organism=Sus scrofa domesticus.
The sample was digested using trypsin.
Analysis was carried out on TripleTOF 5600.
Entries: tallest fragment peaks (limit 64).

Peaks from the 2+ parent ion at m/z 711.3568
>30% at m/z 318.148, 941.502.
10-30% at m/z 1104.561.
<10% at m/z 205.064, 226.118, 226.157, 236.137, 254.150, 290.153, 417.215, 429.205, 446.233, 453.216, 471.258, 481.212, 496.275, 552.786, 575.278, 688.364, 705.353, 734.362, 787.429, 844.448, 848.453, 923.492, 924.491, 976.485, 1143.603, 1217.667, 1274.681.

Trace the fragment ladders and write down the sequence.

Precursor m/z 711.3568 at 2+ works out to 1420.699 Da neutral mass.

y-ion series, C-terminus onward, starting at 19.018 (water plus a proton):
y(n) 446.233: +427.215 = unidentified residues
y(n) 575.278: +129.045 = E
y(n) 688.364: +113.086 = L/I
y(n) 787.429: +99.065 = V
y(n) 844.448: +57.019 = G
y(n) 941.502: +97.054 = P
y(n) 1104.561: +163.059 = Y
y(n) 1274.681: +170.120 = a gap that fits A + V, or G + L/I (order open)
Last y -> MH+ (whole peptide): 147.03 = M(+15.99)

The b series is read from the N-terminus and starts from a proton (1.007):
b2 205.064: +204.057 = a gap that fits G + M(+15.99) (order open)
b3 318.148: +113.084 = L/I
b4 481.212: +163.064 = Y
b(n) 734.362: +253.150 = a gap that fits P + R (order open)
b(n) 976.485: +242.123 = a gap that fits E + L/I, or K + N (order open)
Remainder from the last b ion to MH+ minus water: 427.21 = unidentified residues

From b 205.064, y 1274.681 and the neutral mass: 57.03 = G

Partial sequence: M(ox)GLYPGVLE[427.215 Da]. L = Leu or Ile.

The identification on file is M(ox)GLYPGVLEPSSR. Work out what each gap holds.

The gap of 427.215 is PSSR, calculated 427.218.
Peptide mass: 1420.702 Da (calculated).

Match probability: 0.99
Peak identities: 205.06 is b_2 | 254.15 is b_3-CH4SO | 290.15 is a_3 | 318.15 is b_3 | 417.22 is b_4-CH4SO | 429.21 is y_4-NH3 | 446.23 is y_4 | 453.22 is a_4 | 471.26 is y_9 2+ | 481.21 is b_4 | 496.28 is internal-PGVLE | 552.79 is y_10 2+ | 575.28 is y_5 | 688.36 is y_6 | 734.36 is b_7 | 787.43 is y_7 | 844.45 is y_8 | 923.49 is y_9-H2O | 924.49 is y_9-NH3 | 941.50 is y_9 | 976.49 is b_9 | 1104.56 is y_10 | 1217.67 is y_11 | 1274.68 is y_12